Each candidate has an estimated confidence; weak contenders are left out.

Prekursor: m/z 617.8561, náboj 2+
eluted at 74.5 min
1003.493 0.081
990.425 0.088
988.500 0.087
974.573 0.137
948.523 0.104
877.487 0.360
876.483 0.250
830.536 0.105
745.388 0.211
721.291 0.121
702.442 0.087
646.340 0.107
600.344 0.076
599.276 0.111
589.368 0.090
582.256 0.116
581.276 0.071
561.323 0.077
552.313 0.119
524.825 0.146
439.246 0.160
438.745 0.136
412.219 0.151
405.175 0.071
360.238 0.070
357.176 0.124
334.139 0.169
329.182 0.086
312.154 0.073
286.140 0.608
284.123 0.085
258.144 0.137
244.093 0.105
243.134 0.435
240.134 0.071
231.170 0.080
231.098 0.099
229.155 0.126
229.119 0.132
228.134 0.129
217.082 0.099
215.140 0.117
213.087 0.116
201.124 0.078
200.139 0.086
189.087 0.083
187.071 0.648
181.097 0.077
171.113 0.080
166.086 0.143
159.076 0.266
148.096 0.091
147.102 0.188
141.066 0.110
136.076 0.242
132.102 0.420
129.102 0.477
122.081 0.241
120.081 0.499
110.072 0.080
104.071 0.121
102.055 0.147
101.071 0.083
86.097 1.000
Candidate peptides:
1) GEFAKLSKIEL, probability 99%
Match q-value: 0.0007 | From protein: Structural maintenance of chromosomes protein 5 (SMC5, Q8IY18) | Location: 185-195 | Taxon: Homo sapiens | Observed mass: 1233.698 Da
Ions assigned:
86.097  L/I immonium
102.055  E immonium
120.081  F immonium
132.102  y1
159.076  a2
187.071  b2
243.134  y2-H2O
334.139  b3
405.175  b4
524.825  y9²⁺
552.313  b10²⁺
702.442  y6
830.536  y7
974.573  b9

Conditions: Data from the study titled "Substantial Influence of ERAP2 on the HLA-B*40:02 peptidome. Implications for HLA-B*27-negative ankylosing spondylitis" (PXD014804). The biological material was derived from Homo sapiens. Experimental condition: strain: HMy2.C1R transfected with HLA-B*40:02; material: B lymphoblastoid cells; extract: HLA class I-bound peptides (W6/32 immunoaffinity, acid elution). The samples were not digested with a protease. Tandem mass spectra were obtained on Q Exactive by means of HCD fragmentation.